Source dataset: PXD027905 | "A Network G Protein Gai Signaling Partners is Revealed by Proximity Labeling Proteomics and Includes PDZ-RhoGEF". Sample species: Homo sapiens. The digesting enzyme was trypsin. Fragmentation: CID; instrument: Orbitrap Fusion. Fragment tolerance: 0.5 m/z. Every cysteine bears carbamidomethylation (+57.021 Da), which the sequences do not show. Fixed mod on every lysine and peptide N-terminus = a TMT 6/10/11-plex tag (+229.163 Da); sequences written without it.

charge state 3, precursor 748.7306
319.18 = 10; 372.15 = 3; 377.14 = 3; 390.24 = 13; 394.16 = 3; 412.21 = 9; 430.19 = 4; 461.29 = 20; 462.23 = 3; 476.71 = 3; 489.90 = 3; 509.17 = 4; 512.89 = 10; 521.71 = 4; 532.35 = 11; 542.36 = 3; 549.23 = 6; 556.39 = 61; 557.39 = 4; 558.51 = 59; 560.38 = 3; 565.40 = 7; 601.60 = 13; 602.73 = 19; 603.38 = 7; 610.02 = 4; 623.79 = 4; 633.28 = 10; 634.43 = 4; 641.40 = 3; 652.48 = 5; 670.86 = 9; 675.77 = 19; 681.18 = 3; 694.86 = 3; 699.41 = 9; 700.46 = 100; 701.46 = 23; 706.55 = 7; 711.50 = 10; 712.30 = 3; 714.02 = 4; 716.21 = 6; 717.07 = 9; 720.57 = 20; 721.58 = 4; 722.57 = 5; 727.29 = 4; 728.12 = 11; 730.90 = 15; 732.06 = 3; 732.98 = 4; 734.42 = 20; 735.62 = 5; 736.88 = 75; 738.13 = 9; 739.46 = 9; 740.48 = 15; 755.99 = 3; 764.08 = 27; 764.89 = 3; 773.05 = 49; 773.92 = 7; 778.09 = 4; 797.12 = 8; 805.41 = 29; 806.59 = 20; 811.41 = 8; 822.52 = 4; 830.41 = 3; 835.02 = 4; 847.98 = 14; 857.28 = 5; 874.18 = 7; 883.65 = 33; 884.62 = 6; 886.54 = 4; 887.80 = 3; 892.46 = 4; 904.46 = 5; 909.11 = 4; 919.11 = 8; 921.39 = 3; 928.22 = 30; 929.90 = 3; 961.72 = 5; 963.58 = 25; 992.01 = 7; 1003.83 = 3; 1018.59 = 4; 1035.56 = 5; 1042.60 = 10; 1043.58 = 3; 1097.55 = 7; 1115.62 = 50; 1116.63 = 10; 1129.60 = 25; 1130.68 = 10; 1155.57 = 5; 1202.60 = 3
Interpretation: GSVGAVPSGTSPGGVATTAAAGSR - 99%
Molecular formula: C90[13C]4H159N28[15N]O34
Backbone bonds with an ion: 16 of 23
Protein match: NF-X1-type zinc finger protein NFXL1 (NFXL1, Q6ZNB6)
Neutral mass: 2243.170 Da
Order taken from the database: G1-A5, P7-G9
Ion assignments:
- y3+, 319.18
- y4+, 390.24
- y5+, 461.29
- y5+ isotope, 462.23
- y6+, 532.35
- y13++, 558.51
- y7+, 633.28
- y7+ isotope, 634.43
- y15++, 652.48
- b14++, 670.86
- b6+, 700.46
- b6+ isotope, 701.46
- b15-H2O++, 711.50
- b15++, 720.57
- y8+, 734.42
- b16++, 755.99
- y18-H2O++, 764.08
- y18++, 773.05
- y9+, 805.41
- y19++, 822.52
- b18-H2O++, 847.98
- b19-H2O++, 883.65
- y10+, 904.46
- b20++, 928.22
- b21++, 963.58
- b22++, 992.01
- y12+, 1018.59
- b23++, 1035.56
- b10+, 1042.60
- b10+ isotope, 1043.58
- y13+, 1115.62
- y13+ isotope, 1116.63
- b11+, 1129.60
- b11+ isotope, 1130.68
- y14+, 1202.60